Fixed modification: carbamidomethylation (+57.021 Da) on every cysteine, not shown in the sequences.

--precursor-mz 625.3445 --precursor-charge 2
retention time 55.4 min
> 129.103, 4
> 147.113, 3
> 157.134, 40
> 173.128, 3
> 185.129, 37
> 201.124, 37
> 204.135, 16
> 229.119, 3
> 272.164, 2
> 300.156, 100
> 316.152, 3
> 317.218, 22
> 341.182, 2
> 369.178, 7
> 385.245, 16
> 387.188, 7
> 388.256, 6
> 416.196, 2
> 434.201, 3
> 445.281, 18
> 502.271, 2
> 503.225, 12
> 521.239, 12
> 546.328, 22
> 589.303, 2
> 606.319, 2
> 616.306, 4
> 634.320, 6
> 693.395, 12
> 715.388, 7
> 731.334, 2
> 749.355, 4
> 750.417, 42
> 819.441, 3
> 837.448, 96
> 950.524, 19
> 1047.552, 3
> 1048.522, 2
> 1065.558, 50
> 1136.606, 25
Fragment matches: [(129.103, "y1-H2O+"), (147.113, "y1+"), (157.134, "a2+"), (173.128, "internal IS-CO"), (185.129, "b2+"), (201.124, "internal IS"), (204.135, "y2+"), (229.119, "internal DI"), (272.164, "a3+"), (300.156, "b3+"), (316.152, "internal DIS"), (317.218, "y3+"), (387.188, "internal ADIS"), (388.256, "y4+"), (445.281, "y5+"), (546.328, "y6+"), (693.395, "y7+"), (750.417, "y8+"), (819.441, "y9-H2O+"), (837.448, "y9+"), (1047.552, "y11-H2O+"), (1065.558, "y11+"), (1136.606, "y12+")]
Best candidate: IADISGFTGALGK
Chance of being right: 0.99
Formula: C56H92N14O18 | Monoisotopic mass: 1248.6714 Da | Matched intensity: 84% | Species: Brucella abortus

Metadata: The sample was sourced from Brucella abortus. Experimental condition: strain: 104-M; material: cells. Digestion of the proteins employed trypsin. Analysis was carried out on Q Exactive.